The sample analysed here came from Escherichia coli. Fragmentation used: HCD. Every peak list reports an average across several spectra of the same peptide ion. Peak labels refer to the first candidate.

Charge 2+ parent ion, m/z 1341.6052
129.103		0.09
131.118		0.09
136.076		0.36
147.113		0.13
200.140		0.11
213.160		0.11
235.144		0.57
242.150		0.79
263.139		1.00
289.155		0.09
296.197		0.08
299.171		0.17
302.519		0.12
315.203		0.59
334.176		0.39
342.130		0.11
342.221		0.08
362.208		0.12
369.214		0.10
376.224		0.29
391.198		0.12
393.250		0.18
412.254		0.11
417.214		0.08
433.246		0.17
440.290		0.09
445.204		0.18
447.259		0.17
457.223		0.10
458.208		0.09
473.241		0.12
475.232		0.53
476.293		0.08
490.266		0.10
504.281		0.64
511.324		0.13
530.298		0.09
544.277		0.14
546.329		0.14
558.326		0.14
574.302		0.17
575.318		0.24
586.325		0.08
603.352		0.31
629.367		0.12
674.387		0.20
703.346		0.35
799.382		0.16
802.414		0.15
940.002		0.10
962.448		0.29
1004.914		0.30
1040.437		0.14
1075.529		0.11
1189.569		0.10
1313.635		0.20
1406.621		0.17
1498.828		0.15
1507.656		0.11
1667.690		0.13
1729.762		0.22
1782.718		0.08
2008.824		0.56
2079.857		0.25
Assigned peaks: [(147.11, "y1"), (315.20, "y3"), (475.23, "y4"), (574.30, "y5"), (703.35, "y6"), (802.41, "y7"), (962.45, "y8"), (1075.53, "y9"), (1189.57, "y10"), (1406.62, "y12"), (1667.69, "y14"), (1782.72, "y15"), (2008.82, "y17"), (1004.91, "y17^2"), (2079.86, "y18"), (1040.44, "y18^2"), (263.14, "b2"), (376.22, "b3"), (504.28, "b4"), (603.35, "b5"), (674.39, "b6"), (129.10, "y1-18"), (200.14, "y2-18"), (457.22, "y4-18"), (458.21, "y4-17"), (586.33, "b5-17"), (235.14, "a2"), (476.29, "a4"), (213.16, "VL internal"), (242.15, "LQ internal"), (299.17, "QVA internal"), (342.13, "PED internal"), (412.25, "LQVA internal"), (440.29, "VLQV internal"), (136.08, "imm(Y)")]
Best candidate: YVLQVAPEDC[+57.0215]TGC[+57.0215]NLC[+57.0215]VEVC[+57.0215]PAK
Estimated probability: 99%
Close rivals: none
PTMs: carbamidomethylation on C10, carbamidomethylation on C13, carbamidomethylation on C16 and carbamidomethylation on C20 | Explained intensity: 69% | Bond coverage: 17 of 22 | Order not shown by the fragments: Y1-V2, P7-E8, C10-T11, G12-C13, P21-A22